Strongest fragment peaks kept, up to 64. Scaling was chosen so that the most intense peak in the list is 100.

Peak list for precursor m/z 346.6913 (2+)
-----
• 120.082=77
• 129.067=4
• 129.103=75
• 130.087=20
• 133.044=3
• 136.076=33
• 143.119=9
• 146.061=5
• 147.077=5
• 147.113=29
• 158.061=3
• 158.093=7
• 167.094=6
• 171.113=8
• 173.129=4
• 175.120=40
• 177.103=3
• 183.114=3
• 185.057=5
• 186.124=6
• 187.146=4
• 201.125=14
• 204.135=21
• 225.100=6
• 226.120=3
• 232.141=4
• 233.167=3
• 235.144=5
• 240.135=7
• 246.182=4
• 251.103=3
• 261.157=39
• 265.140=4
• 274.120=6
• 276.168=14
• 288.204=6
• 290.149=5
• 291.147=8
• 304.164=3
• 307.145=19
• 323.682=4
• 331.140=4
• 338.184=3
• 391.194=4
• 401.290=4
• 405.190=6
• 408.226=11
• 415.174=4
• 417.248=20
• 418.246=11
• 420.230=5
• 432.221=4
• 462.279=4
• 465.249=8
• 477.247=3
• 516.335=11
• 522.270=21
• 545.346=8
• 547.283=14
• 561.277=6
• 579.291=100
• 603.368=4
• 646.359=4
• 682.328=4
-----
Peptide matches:
- IGGGFGGK, 70%
- LGGGFGGK, 25%
The I/L forms fit the peaks equally well.
Measured neutral mass: 691.368 Da
Peak labels (top candidate): Imm-F (120.082), y1-H2O (129.103), y1-NH3 (130.087), a2 (143.119), y1 (147.113), b2 (171.113), y2-H2O (186.124), y2 (204.135), y3 (261.157), y7++ (290.149), y4 (408.226), b5 (432.221), y5 (465.249), y6 (522.270), y7 (579.291)

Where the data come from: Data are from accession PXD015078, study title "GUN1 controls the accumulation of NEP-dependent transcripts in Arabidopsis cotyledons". The sample is from Arabidopsis thaliana. Conditions of this sample: strain: Col-0; genotype: wild type; material: seedlings (cotyledons); treatment: none (no lincomycin); time: 6 days after sowing; extract: soluble protein fraction. Peptides were produced with trypsin as the protease. The instrument in this experiment was Q Exactive.